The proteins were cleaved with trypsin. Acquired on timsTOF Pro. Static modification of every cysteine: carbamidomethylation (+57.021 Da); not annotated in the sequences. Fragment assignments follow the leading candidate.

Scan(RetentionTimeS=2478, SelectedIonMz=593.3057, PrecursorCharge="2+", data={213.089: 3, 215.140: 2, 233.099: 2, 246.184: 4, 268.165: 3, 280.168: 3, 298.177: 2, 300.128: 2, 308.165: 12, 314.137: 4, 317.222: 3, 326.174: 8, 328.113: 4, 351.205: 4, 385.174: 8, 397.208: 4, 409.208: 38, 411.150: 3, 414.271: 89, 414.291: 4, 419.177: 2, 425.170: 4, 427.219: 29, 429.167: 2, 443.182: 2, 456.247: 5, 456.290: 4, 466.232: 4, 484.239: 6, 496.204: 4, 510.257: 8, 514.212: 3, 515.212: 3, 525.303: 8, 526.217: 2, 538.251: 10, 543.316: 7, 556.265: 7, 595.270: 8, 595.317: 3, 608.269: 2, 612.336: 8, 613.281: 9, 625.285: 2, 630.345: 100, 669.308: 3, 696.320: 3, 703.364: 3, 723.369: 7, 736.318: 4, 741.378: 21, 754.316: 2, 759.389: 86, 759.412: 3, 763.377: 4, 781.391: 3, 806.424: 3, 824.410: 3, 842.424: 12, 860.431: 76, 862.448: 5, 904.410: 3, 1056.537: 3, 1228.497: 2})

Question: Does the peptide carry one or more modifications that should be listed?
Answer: Yes. Reportable: cyclisation to pyroglutamate on the N-terminus.

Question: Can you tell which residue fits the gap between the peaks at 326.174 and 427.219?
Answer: The match is threonine (T): gap 101.045, residue mass 101.048.

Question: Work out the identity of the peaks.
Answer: y2 +VK (246.184), y3 +A (317.222), y4 +P (414.271), y5 +E (543.316), y6 +S (630.345), y7 +E (759.389), y8 +T (860.431), b2 +(-17.03)-QT (213.089), b3 +L (326.174), b4 +T (427.219), b5 +E (556.265), y5-H2O (525.303), y6-H2O (612.336), y7-H2O (741.378), y8-H2O (842.424), y10-H2O (1056.537), b3-H2O (308.165), b4-H2O (409.208), b5-H2O (538.251), b6-H2O (625.285), b7-H2O (754.316), a3 (298.177), int. TL (215.140), int. PAV (268.165), int. SEP (314.137), int. SEPA (385.174), int. EPAV (397.208), int. ESEP (443.182)

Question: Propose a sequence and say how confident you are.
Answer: (-17.03)-QTLTESEPAVK [almost certain]

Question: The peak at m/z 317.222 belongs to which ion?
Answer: The signal at m/z 317.222 corresponds to y3, namely the last 3 residues (AVK), charge 1+.

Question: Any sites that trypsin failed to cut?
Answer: No, none.